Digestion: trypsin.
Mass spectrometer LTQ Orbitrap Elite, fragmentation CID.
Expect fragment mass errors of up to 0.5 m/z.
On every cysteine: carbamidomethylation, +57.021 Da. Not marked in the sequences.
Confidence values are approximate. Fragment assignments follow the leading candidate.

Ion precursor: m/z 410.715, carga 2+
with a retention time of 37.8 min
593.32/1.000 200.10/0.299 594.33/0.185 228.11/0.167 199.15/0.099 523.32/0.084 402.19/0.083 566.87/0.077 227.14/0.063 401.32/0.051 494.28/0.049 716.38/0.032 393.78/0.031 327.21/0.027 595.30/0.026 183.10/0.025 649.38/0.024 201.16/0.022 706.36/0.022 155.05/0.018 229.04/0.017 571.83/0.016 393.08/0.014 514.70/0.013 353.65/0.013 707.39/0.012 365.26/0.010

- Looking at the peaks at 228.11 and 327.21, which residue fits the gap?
  The spacing comes out at 99.10. That corresponds to valine (V), residue mass 99.07.

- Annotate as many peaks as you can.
  * 365.26 = y3
* 494.28 = y4
* 593.32 = y5
* 706.36 = y6
* 228.11 = b2
* 327.21 = b3
* 200.10 = a2
* 594.33 = y5 iso1
* 707.39 = y6 iso1

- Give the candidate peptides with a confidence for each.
  1. NIVESMK (prob. 0.95)

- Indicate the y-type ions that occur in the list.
  y3, y4, y5 and y6.

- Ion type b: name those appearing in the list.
  b2 and b3.

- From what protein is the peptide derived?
  Catalase (HNR31_002477, A0A7V9Z7W0), residues 438 to 444.

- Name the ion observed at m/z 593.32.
  The ion observed at m/z 593.32 is y5. It represents the last 5 residues (VESMK), charge 1+.